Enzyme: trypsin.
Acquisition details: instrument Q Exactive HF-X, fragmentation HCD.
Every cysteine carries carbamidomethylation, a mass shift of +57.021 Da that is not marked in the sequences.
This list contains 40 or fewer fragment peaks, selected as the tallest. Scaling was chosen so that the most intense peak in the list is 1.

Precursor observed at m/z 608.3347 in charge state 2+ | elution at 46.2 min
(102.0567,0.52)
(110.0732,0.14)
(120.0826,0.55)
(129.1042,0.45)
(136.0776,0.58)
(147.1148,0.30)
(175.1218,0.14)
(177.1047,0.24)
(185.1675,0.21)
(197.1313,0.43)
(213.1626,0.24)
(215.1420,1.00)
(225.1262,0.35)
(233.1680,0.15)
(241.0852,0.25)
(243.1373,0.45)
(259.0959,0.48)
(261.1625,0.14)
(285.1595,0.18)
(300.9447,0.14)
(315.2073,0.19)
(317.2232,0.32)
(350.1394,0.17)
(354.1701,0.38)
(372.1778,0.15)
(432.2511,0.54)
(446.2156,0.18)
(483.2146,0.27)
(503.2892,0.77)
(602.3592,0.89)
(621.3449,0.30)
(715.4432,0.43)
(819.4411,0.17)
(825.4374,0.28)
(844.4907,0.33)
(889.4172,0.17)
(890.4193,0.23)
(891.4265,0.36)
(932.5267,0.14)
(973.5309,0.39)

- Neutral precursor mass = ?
  The m/z less the proton mass (1.00728), all multiplied by 2, is 1214.655 Da.

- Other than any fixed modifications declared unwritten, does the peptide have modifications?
  Yes. Modification entry: deamidation on N8.

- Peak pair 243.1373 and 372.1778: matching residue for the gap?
  The match is glutamate (E): gap 129.0405, residue mass 129.0426.

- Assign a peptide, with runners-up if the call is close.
  ELEEIVAN(deam)GLK
Confidence in the match: 0.99
Alternatives: none close

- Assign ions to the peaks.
  147.11 [y1 +K] | 317.22 [y3 +GL] | 432.25 [y4 +N(deam)] | 503.29 [y5 +A] | 602.36 [y6 +V] | 715.44 [y7 +I] | 844.49 [y8 +E] | 973.53 [y9 +E] | 243.14 [b2 +EL] | 372.18 [b3 +E] | 129.10 [y1-18] | 225.13 [b2-18] | 354.17 [b3-18] | 483.21 [b4-18] | 102.06 [a1] | 215.14 [a2] | 185.17 [int IV-28] | 213.16 [int IV] | 241.09 [int EE-18] | 259.10 [int EE]

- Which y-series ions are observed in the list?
  y1, y3, y4, y5, y6, y7, y8 and y9.

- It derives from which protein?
  Carbamoyl phosphate synthase large chain (carB, A0A7Z8G4P0, Carnobacterium divergens), residues 187 to 197.